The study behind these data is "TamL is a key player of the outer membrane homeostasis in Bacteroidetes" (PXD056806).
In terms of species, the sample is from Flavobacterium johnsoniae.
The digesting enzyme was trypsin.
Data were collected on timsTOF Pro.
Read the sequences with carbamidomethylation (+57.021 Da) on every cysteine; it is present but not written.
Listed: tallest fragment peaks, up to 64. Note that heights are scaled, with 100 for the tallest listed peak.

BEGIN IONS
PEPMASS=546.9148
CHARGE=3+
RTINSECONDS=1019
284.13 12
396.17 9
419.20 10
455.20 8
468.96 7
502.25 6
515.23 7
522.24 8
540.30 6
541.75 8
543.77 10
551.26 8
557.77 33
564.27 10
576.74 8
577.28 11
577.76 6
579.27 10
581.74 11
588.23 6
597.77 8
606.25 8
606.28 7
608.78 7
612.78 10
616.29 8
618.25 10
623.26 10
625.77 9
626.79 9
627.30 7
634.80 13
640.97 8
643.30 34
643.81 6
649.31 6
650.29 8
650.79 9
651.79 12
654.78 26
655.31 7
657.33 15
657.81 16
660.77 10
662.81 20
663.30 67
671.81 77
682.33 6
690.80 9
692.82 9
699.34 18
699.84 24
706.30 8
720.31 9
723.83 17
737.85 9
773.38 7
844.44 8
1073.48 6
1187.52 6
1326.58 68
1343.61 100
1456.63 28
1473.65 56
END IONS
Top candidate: KQREDNTNQGGGGMF
Conf.: 0.90
Mods: none | Formula: C65H103N23O25S | Theoretical neutral mass: 1637.7216 Da | Mass error: +0.6 ppm | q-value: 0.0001 | Source protein: Outer membrane receptor for ferrienterochelin and colicins (SAMN05444388_103236, A0A1M5KW87)
Identified fragments: 557.77 b(9)^2; 577.28 b(10)-H2O^2; 577.76 b(10)-NH3^2; 606.28 b(11)-NH3^2; 634.80 b(12)-NH3^2; 643.30 b(12)^2; 657.33 b(5); 662.81 b(13)-H2O^2; 663.30 b(13)-NH3^2; 671.81 b(13)^2; 1456.63 b(14)-NH3; 1473.65 b(14)